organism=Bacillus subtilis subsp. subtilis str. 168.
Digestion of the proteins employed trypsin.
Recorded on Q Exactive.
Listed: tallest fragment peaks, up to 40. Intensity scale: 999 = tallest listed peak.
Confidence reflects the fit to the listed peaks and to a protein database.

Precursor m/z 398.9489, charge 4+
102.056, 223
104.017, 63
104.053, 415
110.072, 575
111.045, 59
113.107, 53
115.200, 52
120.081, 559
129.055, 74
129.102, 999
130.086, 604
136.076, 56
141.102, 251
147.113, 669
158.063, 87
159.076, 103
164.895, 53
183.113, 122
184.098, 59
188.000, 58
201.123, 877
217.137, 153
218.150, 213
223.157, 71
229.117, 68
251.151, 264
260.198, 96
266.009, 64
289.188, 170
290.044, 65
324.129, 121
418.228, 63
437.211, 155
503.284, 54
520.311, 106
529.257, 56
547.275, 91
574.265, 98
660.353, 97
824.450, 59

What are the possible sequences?
1) DLDAHLHMLEEAAK | 99%

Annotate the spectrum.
[(102.056, "imm E"), (104.053, "imm M"), (110.072, "imm H"), (129.102, "y(1)-H2O"), (130.086, "y(1)-NH3"), (147.113, "y(1)"), (201.123, "a(2)"), (218.150, "y(2)"), (223.157, "int HL-CO"), (229.117, "b(2)"), (251.151, "int HL"), (289.188, "y(3)"), (324.129, "int DAH"), (418.228, "y(4)"), (437.211, "int LDAH"), (529.257, "y(5)-H2O"), (547.275, "y(5)"), (660.353, "y(6)")]